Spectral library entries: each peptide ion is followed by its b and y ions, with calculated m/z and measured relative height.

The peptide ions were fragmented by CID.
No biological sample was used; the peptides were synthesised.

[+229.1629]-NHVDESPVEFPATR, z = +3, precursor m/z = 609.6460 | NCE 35
222.632(1.0) y4^2 / 241.140(2.0) b2^2 / 290.674(6.0) b3^2 / 296.166(2.0) y5^2 / 344.213(3.0) b1 /
347.204(2.0) y3 / 348.187(36.0) b4^2 / 444.257(39.0) y4 / 456.225(85.0) b6^2 / 458.748(100.0) y8^2 /
481.272(19.0) b2 / 502.264(16.0) y9^2 / 504.751(14.0) b7^2 / 554.285(27.0) b8^2 / 580.340(14.0) b3 /
591.325(38.0) y5 / 618.807(22.0) b9^2 / 673.833(2.0) y12^2 / 692.341(29.0) b10^2 / 695.367(8.0) b4 /
720.367(48.0) y6 / 819.436(17.0) y7 / 824.410(13.0) b5 / 826.910(1.0) b13^2 / 911.442(42.0) b6 /
916.489(48.0) y8 / 1003.521(8.0) y9 / 1132.563(4.0) y10 / 1247.590(5.0) y11

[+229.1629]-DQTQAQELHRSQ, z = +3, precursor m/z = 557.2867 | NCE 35
234.108(7.0) y2 / 264.138(20.0) y4^2 / 320.680(14.0) y5^2 / 345.197(17.0) b1 / 385.201(4.0) y6^2 /
390.210(46.0) y3 / 449.230(8.0) y7^2 / 473.256(22.0) b2 / 484.749(30.0) y8^2 / 527.268(100.0) y4 /
548.778(4.0) y9^2 / 574.303(24.0) b3 / 599.302(4.0) y10^2 / 640.353(88.0) y5 / 663.331(7.0) y11^2 /
702.362(75.0) b4 / 718.876(41.0) b10^2 / 762.392(21.0) b11^2 / 769.395(60.0) y6 / 773.399(49.0) b5 /
897.454(21.0) y7 / 901.458(13.0) b6 / 968.491(14.0) y8 / 1030.500(20.0) b7 / 1143.584(12.0) b8

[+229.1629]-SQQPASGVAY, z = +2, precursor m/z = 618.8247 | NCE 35
182.081(5.9) y1 / 253.118(41.2) y2 / 409.208(11.8) y4 / 445.261(11.8) b2 / 496.240(41.2) y5 /
573.319(88.2) b3 / 664.330(41.2) y7 / 741.409(29.4) b5 / 828.441(35.3) b6 / 885.463(41.2) b7 /
984.531(100.0) b8 / 1055.568(5.9) b9

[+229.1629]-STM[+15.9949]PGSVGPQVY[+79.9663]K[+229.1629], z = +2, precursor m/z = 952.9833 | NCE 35
317.202(7.0) b1 / 376.276(13.0) y1 / 418.250(19.0) b2 / 565.285(38.0) b3 / 619.305(29.0) y2 /
662.338(3.0) b4 / 670.844(5.0) y10^2 / 718.374(19.0) y3 / 719.360(11.0) b5 / 744.362(1.0) y11^2 /
794.886(3.0) y12^2 / 806.392(18.0) b6 / 846.432(4.0) y4 / 905.460(63.0) b7 / 943.485(70.0) y5 /
962.481(10.0) b8 / 1000.507(100.0) y6 / 1059.534(1.0) b9 / 1099.575(22.0) y7 / 1186.607(15.0) y8 /
1187.593(14.0) b10 / 1243.629(13.0) y9 / 1286.661(14.0) b11 / 1340.681(75.0) y10 / 1487.717(2.0) y11 /
1529.691(5.0) b12 / 1588.764(3.0) y12

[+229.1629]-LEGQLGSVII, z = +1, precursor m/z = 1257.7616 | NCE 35
472.297(9.0) b2 / 529.318(4.0) b3 / 657.377(22.0) b4 / 770.461(23.0) b5 / 827.482(18.0) b6 /
914.514(43.0) b7 / 915.515(2.0) y9 / 1013.583(79.0) b8 / 1126.667(100.0) b9

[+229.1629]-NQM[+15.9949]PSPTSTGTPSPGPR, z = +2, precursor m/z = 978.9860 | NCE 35
344.213(16.4) b1 / 426.246(13.7) y4 / 472.272(43.8) b2 / 478.743(2.7) y10^2 / 529.267(2.7) y11^2 /
577.794(2.7) y12^2 / 610.331(20.5) y6 / 619.307(28.8) b3 / 669.836(5.5) y14^2 / 711.378(6.8) y7 /
743.354(2.7) y15^2 / 768.400(21.9) y8 / 803.392(11.0) b5 / 869.448(9.6) y9 / 900.445(2.7) b6 /
956.480(38.4) y10 / 1088.524(5.5) b8 / 1154.580(41.1) y12 / 1189.572(4.1) b9 / 1241.612(2.7) y13 /
1338.665(100.0) y14 / 1347.641(11.0) b11 / 1485.700(6.8) y15 / 1531.726(9.6) b13 / 1613.759(1.4) y16

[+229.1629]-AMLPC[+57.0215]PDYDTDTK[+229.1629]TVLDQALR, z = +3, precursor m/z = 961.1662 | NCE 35
301.207(13.0) b1 / 359.240(4.3) y3 / 432.248(30.4) b2 / 487.299(43.5) y4 / 545.332(52.2) b3 /
602.326(8.7) y5 / 642.385(4.3) b4 / 687.419(82.6) y10^2 / 715.410(8.7) y6 / 744.933(4.3) y11^2 /
795.457(82.6) y12^2 / 802.415(13.0) b5 / 814.478(13.0) y7 / 899.468(8.7) b6 / 915.526(13.0) y8 /
934.502(73.9) y14^2 / 983.986(8.7) b13^2 / 1014.495(30.4) b7 / 1034.510(8.7) b14^2 / 1040.542(26.1) y16^2 /
1084.044(8.7) b15^2 / 1120.557(4.3) y17^2 / 1140.586(13.0) b16^2 / 1169.083(100.0) y18^2 / 1198.100(78.3) b17^2 /
1225.625(13.0) y19^2 / 1262.129(13.0) b18^2 / 1291.146(17.4) y20^2 / 1292.585(30.4) b9 / 1297.648(8.7) b19^2 /
1354.190(26.1) b20^2 / 1373.831(4.3) y10 / 1508.660(17.4) b11

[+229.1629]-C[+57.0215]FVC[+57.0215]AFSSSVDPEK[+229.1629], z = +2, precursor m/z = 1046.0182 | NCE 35
376.276(14.6) y1 / 390.201(2.4) b1 / 505.318(3.7) y2 / 537.269(4.9) b2 / 602.371(79.2) y3 /
636.338(8.5) b3 / 717.398(4.9) y4 / 777.887(3.7) y12^2 / 796.368(7.3) b4 / 816.466(3.7) y5 /
867.405(12.2) b5 / 903.498(3.7) y6 / 990.531(100.0) y7 / 1014.474(24.4) b6 / 1077.562(6.1) y8 /
1101.506(6.1) b7 / 1188.538(3.7) b8 / 1224.631(4.9) y9 / 1275.570(3.7) b9 / 1295.668(3.7) y10 /
1374.638(2.4) b10 / 1455.699(6.1) y11 / 1489.665(70.8) b11 / 1554.767(2.4) y12 / 1701.836(1.2) y13 /
1715.761(3.7) b13